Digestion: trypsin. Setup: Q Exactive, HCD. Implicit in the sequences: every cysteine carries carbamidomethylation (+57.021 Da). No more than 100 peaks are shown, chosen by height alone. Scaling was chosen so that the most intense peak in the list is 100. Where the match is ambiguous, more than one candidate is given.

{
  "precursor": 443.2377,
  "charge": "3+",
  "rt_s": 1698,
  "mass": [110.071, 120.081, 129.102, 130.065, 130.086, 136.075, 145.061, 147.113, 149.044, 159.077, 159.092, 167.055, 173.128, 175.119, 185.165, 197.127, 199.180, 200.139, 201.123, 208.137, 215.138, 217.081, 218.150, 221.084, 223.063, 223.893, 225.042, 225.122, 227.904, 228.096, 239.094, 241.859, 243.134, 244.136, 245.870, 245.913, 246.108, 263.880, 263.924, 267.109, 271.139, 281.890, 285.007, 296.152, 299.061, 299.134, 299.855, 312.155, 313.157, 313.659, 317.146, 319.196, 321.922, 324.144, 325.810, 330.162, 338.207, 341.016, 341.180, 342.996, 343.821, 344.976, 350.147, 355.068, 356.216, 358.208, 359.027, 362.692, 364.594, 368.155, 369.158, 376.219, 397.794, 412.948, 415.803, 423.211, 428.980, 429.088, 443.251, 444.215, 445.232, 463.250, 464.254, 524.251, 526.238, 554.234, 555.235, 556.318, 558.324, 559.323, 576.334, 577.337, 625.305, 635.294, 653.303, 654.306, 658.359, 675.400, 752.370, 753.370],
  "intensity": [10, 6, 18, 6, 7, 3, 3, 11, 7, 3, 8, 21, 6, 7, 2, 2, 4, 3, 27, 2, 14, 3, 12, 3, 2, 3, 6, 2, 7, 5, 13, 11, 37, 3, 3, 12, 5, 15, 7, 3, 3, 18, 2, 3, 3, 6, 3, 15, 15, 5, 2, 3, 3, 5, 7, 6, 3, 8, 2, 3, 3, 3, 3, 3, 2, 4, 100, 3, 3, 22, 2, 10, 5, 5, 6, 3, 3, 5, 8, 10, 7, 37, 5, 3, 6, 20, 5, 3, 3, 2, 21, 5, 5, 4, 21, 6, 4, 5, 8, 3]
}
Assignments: immonium H = 110.071, y1-H2O = 129.102, y1-NH3 = 130.086, y1 = 147.113, immonium W = 159.092, y2-H2O = 200.139, y2-NH3 = 201.123, y2 = 218.150, int(SGT-H2O) = 228.096, int(SGT) = 246.108, int(SGTA) = 317.146, y3 = 319.196, y7++ = 338.207, b3-H2O = 350.147, y4-H2O = 358.208, b3 = 368.155, b3 iso1 = 369.158, y4 = 376.219, int(HWV) = 423.211, y5 = 463.250, y5 iso1 = 464.254, a4 = 526.238, b4 = 554.234, b4 iso1 = 555.235, y6-H2O = 558.324, y6-H2O iso1 = 559.323, y6 = 576.334, y6 iso1 = 577.337, a5 = 625.305, b5-H2O = 635.294, b5 = 653.303, b5 iso1 = 654.306, y7 = 675.400, b6 = 752.370, b6 iso1 = 753.370
Ranking:
1) TEHWVVLSGTAK (99%)
PTMs: none; Molecular formula: C60H94N16O18; Error: -1.5 ppm; Residues the ladder does not order: T1-H3